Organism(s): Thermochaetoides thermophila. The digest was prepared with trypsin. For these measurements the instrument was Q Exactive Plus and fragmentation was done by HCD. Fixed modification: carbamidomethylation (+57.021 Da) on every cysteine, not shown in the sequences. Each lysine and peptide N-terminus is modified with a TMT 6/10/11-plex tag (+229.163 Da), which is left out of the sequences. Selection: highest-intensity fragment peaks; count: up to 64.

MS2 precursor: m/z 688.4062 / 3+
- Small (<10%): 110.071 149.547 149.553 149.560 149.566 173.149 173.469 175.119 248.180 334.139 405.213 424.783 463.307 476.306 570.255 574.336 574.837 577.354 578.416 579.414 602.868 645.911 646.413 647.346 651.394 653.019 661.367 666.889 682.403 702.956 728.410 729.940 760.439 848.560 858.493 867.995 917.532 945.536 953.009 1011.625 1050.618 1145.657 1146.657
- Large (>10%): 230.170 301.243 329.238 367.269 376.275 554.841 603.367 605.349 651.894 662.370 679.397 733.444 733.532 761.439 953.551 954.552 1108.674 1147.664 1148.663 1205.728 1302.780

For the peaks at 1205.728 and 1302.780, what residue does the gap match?
Delta = 97.052; match: proline (P) (residue mass 97.053).

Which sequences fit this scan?
VFEGVPPPYDKK
Estimated confidence: near certain

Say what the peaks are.
230.170: cleaved tag, 301.243: a1, 329.238: b1, 334.139: int(FEG), 367.269: y2^2, 376.275: y1, 424.783: y3^2, 476.306: b2, 554.841: y5^2, 570.255: int(PPPYD), 577.354: a3, 603.367: y6^2, 605.349: b3, 651.894: y7^2, 662.370: b4, 682.403: prec-18^3, 729.940: y9^2, 733.444: a5, 733.532: y2, 761.439: b5, 848.560: y3, 858.493: b6, 867.995: y11^2, 1011.625: y4, 1108.674: y5, 1205.728: y6, 1302.780: y7

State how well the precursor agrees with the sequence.
Since the calculated m/z is 688.4097, the error works out to -5.0 ppm.

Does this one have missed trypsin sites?
Uncut after K11; total 1.